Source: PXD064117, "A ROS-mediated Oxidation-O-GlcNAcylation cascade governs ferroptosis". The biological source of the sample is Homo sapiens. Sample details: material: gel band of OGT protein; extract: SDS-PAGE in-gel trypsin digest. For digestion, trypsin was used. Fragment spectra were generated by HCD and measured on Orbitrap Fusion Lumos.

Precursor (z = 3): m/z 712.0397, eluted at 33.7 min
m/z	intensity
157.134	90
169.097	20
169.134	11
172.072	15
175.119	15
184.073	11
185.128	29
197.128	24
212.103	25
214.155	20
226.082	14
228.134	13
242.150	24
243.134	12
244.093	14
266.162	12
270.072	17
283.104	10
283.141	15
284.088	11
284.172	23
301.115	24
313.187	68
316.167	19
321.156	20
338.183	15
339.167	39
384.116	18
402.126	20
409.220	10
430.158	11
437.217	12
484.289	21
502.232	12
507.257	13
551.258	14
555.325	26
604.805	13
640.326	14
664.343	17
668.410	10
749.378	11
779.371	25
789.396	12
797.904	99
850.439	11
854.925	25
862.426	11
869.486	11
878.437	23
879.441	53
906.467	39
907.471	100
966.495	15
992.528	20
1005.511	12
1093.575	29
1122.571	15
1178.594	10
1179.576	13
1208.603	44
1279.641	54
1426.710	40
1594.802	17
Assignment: AIQINPAFADAH(+15.99)SNLASIHK
Assignment confidence: 75%
Could also be: none
Observed mass: 2133.097 Da
Fragment annotation: {"284.17": "y_2", "484.29": "y_4", "555.33": "y_5", "668.41": "y_6", "869.49": "y_8", "1093.58": "y_10", "1208.60": "y_11", "604.81": "y_11++", "1279.64": "y_12", "640.33": "y_12++", "1426.71": "y_13", "749.38": "y_14++", "1594.80": "y_15", "797.90": "y_15++", "854.93": "y_16++", "185.13": "b_2", "313.19": "b_3", "266.16": "y_2-H2O", "1005.51": "y_9-NH3", "789.40": "y_15-NH3++", "966.50": "y_18-H2O++", "157.13": "a_2", "169.10": "int. PA", "212.10": "int. NP", "214.16": "int. IQ-CO", "228.13": "int. IN", "242.15": "int. IQ", "283.14": "int. NPA", "316.17": "int. PAF", "338.18": "int. SIH", "409.22": "int. ASIH", "502.23": "int. PAFAD"}